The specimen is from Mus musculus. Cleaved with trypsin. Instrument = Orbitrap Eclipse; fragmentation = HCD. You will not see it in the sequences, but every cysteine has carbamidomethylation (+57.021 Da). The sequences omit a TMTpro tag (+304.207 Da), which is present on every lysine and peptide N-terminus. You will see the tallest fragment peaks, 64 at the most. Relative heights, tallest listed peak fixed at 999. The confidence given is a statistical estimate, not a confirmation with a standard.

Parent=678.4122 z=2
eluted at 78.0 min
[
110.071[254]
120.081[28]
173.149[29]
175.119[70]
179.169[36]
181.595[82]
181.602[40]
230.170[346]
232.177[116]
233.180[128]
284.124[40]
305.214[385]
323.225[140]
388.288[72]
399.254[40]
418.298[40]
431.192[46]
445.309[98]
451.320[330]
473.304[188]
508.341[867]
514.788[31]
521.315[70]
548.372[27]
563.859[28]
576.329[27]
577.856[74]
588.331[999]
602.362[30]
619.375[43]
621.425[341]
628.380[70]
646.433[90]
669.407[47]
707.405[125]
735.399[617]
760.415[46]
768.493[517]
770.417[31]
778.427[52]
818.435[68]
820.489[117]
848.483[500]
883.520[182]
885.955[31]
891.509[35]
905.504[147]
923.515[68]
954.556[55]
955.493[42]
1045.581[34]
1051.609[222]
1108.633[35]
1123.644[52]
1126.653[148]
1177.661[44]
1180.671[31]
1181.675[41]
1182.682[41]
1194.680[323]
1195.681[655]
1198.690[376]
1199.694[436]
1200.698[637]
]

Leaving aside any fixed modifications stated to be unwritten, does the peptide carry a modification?
No modifications to list.

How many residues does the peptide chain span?
Number of residues: 7.

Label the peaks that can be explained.
451.32 [y1 +K], 508.34 [y2 +G], 621.43 [y3 +I], 768.49 [y4 +F], 883.52 [y5 +D], 954.56 [y6 +A], 473.30 [b2 +PA], 588.33 [b3 +D], 735.40 [b4 +F], 848.48 [b5 +I], 905.50 [b6 +G], 445.31 [a2], 707.41 [a4], 820.49 [a5], 669.41 [parent-H2O++], 120.08 [Imm-F], 305.21 [intact tag]

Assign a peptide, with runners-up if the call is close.
* PADFIGK	90%